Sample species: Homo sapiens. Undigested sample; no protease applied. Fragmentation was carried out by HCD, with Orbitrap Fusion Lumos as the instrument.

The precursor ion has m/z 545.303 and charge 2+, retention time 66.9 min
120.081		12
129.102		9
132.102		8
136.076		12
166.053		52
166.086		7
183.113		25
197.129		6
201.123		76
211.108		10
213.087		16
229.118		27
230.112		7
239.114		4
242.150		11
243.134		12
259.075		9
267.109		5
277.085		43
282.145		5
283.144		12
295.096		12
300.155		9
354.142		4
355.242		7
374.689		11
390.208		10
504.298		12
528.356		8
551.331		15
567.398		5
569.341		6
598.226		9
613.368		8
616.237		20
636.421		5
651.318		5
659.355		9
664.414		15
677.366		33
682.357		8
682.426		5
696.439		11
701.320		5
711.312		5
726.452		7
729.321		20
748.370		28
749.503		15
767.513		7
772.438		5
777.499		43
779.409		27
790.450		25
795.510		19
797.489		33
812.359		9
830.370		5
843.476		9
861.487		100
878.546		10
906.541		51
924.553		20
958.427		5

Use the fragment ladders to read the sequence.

Since the precursor at m/z 545.303 has charge 2+, its neutral mass is 1088.591 Da.

y fragments, read from the C-terminus, starting with one water and one proton (19.018):
y1 166.053: +147.035 = M(+15.99)
y2 295.096: +129.043 = E
y? 677.366: +382.270 = an unread stretch
y? 790.450: +113.084 = L/I
y? 861.487: +71.037 = A
MH+ exceeds the last y ion by 228.11, corresponding to a gap that fits D + L/I, or E + V, or M + P (order open)

b ions, from the N-terminus, starting at a proton (1.007):
b2 229.118: +228.111 = a gap that fits D + L/I, or E + V, or M + P (order open)
b3 300.155: +71.037 = A
b5 569.341: +269.186 = a gap that fits L/I + R (order open)
b6 682.426: +113.085 = L/I
b7 795.510: +113.084 = L/I
b8 924.553: +129.043 = E
From the final b ion to the whole peptide (MH+ minus water): 147.04 = M(+15.99)

Across the two ladders, b 569.341 to the complement of y 677.366: 156.10 = R

From these steps alone: [228.111]ALRLLEM(ox). Leu and Ile weigh the same, so both are written L.

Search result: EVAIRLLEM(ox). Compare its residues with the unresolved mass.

The gap of 228.111 is EV, calculated 228.111.
The peptide's calculated mass is 1088.590 Da.

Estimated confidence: secure
Interpreted peaks: 861.49 [y7]; 201.12 [a2]; 166.05 [y1]; 906.54 [b8-H2O]; 777.50 [b7-H2O]; 277.09 [y2-H2O]; 677.37 [y5]; 797.49 [y7-CH4SO]; 229.12 [b2]; 790.45 [y6]; 924.55 [b8]; 795.51 [b7]; 664.41 [b6-H2O]; 551.33 [b5-H2O]; 295.10 [y2]; 243.13 [internal-LE]; 211.11 [b2-H2O]; 659.36 [y5-H2O]; 300.16 [b3]; 843.48 [y7-H2O]; 613.37 [y5-CH4SO]; 767.51 [a7]; 726.45 [y6-CH4SO]; 569.34 [b5]; 772.44 [y6-H2O]; 282.15 [b3-H2O]; 682.43 [b6]